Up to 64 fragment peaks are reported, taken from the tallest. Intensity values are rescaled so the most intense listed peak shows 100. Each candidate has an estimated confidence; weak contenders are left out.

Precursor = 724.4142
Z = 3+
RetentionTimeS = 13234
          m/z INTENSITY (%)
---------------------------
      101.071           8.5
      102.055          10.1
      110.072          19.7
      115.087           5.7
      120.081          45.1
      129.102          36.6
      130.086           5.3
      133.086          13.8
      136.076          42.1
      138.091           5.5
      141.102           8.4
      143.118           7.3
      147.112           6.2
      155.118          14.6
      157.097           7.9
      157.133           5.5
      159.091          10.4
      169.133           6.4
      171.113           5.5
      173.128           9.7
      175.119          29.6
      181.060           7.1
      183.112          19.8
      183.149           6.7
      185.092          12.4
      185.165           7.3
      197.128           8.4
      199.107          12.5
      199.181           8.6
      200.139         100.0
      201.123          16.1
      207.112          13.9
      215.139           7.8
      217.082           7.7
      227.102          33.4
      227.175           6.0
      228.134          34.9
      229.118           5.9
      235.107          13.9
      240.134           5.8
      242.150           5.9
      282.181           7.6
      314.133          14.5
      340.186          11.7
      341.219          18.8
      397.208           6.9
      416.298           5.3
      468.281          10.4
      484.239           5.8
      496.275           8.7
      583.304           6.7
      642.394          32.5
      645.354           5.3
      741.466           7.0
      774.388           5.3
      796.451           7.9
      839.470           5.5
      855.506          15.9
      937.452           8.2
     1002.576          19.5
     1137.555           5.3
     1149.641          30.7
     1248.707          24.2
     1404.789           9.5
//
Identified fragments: 175.119 is y1 +R; 416.298 is y3 +KL; 642.394 is y5 +PE; 741.466 is y6 +V; 855.506 is y7 +N; 1002.576 is y8 +F; 1149.641 is y9 +F; 1248.707 is y10 +V; 1404.789 is y12 +GV; 228.134 is b2 +NL; 341.219 is b3 +I; 200.139 is a2; 129.102 is GV-CO internal; 143.118 is LG-CO internal; 157.097 is GV internal; 169.133 is VP-CO internal; 171.113 is LG internal; 173.128 is IS-CO internal; 183.112 is IS-H2O internal; 185.092 is SP internal; 197.128 is VP internal; 199.107 is PE-CO internal; 199.181 is LI-CO internal; 201.123 is IS internal; 227.102 is PE internal; 227.175 is LI internal; 314.133 is SPE internal; 340.186 is PEL internal; 397.208 is PELG internal; 468.281 is PEKL internal; 496.275 is PELGV internal; 102.055 is imm(E); 120.081 is imm(F)
Best candidate: NLISPELGVVFFNVPEKLR (firm)
Monoisotopic mass: 2170.2150 Da; Cleavages seen: 11 of 18; Source protein: Microtubule-associated protein 1A (MAP1A, P78559); Protein positions: 126-144; Species: Homo sapiens; Precursor neutral mass: 2170.221 Da

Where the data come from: The origin of the sample is Homo sapiens. Experimental condition: material: primary fibroblasts; treatment: untreated control; extract: cytoplasmic fraction; method: LC-MS/MS data-dependent, Q Exactive, label-free. Protease for the digest: trypsin. The peptide ions were fragmented by HCD.